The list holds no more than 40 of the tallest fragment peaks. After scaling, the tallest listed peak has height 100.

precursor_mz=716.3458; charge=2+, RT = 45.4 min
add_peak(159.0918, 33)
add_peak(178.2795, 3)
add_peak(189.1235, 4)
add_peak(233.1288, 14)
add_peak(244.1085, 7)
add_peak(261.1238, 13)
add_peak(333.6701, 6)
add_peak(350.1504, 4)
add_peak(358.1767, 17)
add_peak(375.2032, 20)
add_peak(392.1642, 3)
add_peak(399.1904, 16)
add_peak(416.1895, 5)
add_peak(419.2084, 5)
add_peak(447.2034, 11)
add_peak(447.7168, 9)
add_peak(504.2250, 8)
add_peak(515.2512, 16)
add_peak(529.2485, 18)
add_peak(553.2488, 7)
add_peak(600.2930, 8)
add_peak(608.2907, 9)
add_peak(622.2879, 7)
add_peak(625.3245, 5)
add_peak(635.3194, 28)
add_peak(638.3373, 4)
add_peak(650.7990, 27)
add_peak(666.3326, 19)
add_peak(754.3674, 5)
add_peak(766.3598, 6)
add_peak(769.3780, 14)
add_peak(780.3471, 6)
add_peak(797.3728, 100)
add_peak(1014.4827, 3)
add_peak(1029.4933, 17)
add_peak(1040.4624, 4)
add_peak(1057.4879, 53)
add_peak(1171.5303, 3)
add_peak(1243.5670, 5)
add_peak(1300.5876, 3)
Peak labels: 189.1235 -> y2 | 375.2032 -> y3 | 635.3194 -> y5 | 766.3598 -> y6 | 416.1895 -> b3 | 553.2488 -> b4 | 666.3326 -> b5 | 333.6701 -> b5(2+) | 797.3728 -> b6 | 399.1904 -> b6(2+) | 447.7168 -> b7(2+) | 1057.4879 -> b8 | 529.2485 -> b8(2+) | 1243.5670 -> b9 | 622.2879 -> b9(2+) | 1300.5876 -> b10 | 650.7990 -> b10(2+) | 780.3471 -> b6-17 | 1040.4624 -> b8-17 | 638.3373 -> a5 | 769.3780 -> a6 | 1029.4933 -> a8 | 233.1288 -> internal PY-28 | 244.1085 -> internal WG | 261.1238 -> internal PY | 350.1504 -> internal YW | 392.1642 -> internal MPY | 447.2034 -> internal PYW | 504.2250 -> internal PYWG | 159.0918 -> immonium W
Hits:
1. (carb)-ESRHLMPYWGI	medium
Neutral mass: 1430.677 Da

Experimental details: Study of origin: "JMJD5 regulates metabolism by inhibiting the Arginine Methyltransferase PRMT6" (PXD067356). Species listed for the study: Homo sapiens and Mus musculus. Conditions of this sample: genotype: JMJD5 catalytically dead mutant. Proteins were cut into peptides with trypsin. Fragmentation was carried out by HCD, with Orbitrap Fusion Lumos as the instrument.